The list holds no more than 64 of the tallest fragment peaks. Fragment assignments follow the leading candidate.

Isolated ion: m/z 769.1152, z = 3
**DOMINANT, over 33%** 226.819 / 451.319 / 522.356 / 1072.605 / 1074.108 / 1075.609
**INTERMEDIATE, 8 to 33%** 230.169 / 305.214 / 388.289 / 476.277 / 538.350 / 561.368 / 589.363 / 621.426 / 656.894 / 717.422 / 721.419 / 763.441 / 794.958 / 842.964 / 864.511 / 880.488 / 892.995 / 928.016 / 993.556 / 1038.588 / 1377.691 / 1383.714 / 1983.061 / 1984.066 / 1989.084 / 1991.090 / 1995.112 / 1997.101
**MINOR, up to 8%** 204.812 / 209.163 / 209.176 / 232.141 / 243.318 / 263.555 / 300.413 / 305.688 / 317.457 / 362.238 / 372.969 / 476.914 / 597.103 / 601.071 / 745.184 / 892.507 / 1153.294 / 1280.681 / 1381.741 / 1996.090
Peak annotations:
451.32: y1
522.36: y2
621.43: y3
864.51: y5
993.56: y6
794.96: y8^2+
362.24: b1
476.28: b2
589.36: b3
717.42: b4
880.49: b5
656.89: b6^2+
721.42: b7^2+
842.96: b9^2+
892.51: b10^2+
928.02: b11^2+
561.37: a3
763.44: parent-NH3^3+
305.21: intact tag
Best hit: [+304.2071]-GNLQYK[+304.2071]ENEVAK[+304.2071], confident
Mods: a TMTpro tag on the N-terminus, a TMTpro tag on K6 and a TMTpro tag on K12; Theoretical neutral mass: 2304.3259 Da; Precursor error: -0.9 ppm; Explained intensity: 36%; Bonds covered: 10 of 11; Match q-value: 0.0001; Protein's organism: Bdellovibrio bacteriovorus; Measured neutral mass: 2304.324 Da; Order not shown by the fragments: N8-E9

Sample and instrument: Sample origin: Bdellovibrio bacteriovorus HD100. Protease for the digest: trypsin. Data acquired on Orbitrap Fusion Lumos.